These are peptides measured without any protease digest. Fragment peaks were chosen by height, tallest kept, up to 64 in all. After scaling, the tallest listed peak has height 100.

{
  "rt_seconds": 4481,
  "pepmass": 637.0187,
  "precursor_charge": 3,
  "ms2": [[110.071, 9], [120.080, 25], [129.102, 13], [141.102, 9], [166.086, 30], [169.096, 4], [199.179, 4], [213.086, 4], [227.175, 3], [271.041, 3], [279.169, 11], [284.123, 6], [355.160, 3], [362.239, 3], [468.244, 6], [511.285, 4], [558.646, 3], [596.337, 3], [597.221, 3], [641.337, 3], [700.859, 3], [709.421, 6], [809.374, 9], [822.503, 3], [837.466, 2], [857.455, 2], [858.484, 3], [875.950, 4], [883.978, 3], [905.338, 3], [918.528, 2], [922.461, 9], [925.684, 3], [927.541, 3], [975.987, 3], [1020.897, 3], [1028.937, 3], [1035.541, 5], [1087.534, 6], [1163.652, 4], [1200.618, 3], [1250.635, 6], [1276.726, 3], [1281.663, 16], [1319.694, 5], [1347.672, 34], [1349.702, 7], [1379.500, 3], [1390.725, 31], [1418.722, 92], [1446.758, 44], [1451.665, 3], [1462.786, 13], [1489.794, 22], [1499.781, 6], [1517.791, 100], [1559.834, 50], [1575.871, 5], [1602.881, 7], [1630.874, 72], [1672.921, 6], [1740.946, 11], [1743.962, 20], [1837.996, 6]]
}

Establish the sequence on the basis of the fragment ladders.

At charge 3+, a precursor m/z of 637.0187 gives a neutral mass of 1908.034 Da.

y ladder, starting at 19.018 for water plus a proton, read from the C-terminus:
y1 166.086: +147.068 = F
y2 279.169: +113.083 = L/I
y(n) 857.455: +578.286 = a gap, left open
y(n) 1087.534: +230.079 = maybe E + T; order not shown
y(n) 1200.618: +113.084 = L/I
y(n) 1740.946: +540.328 = a gap, left open
y(n) 1837.996: +97.050 = P
Interval from the last y ion to the full peptide (MH+): 71.05 = A

Reading the b ions from the N-terminus, with a proton (1.007) as the start:
b2 169.096: +168.089 = maybe A + P; order not shown
b3 284.123: +115.027 = D
b4 355.160: +71.037 = A
b5 468.244: +113.084 = L/I
b6 596.337: +128.093 = K
b7 709.421: +113.084 = L/I
b8 822.503: +113.082 = L/I
b(n) 1281.663: +459.160 = a gap, left open
b(n) 1418.722: +137.059 = H
b(n) 1517.791: +99.069 = V
b(n) 1630.874: +113.083 = L/I
b(n) 1743.962: +113.088 = L/I
Step from the final b ion to the whole peptide (MH+ - H2O): 147.07 = F

Between the cleavages of b 1281.663 and y 857.455, by the precursor mass: 229.07 = maybe D + N; order not shown

From these steps alone: APDALKLL{230.079}{229.07}HVLLF. Leu and Ile weigh the same, so both are written L.

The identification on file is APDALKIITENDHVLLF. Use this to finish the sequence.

- TE: calculated 230.090, observed 230.079
- ND: calculated 229.070, observed 229.07
The peptide's calculated mass is 1908.036 Da.

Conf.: 0.99
Fragment assignments: 110.071: H immonium | 120.080: F immonium | 141.102: a(2) | 166.086: y(1) | 169.096: b(2) | 199.179: internal II-CO | 213.086: internal PD | 227.175: internal II | 279.169: y(2) | 284.123: b(3) | 355.160: b(4) | 468.244: b(5) | 596.337: b(6) | 641.337: b(12)²⁺ | 700.859: b(13)-H2O²⁺ | 709.421: b(7) | 822.503: b(8) | 857.455: y(7) | 1087.534: y(9) | 1200.618: y(10) | 1281.663: b(12) | 1390.725: a(13) | 1418.722: b(13) | 1489.794: a(14) | 1499.781: b(14)-H2O | 1517.791: b(14) | 1602.881: a(15) | 1630.874: b(15) | 1740.946: y(15) | 1743.962: b(16) | 1837.996: y(16)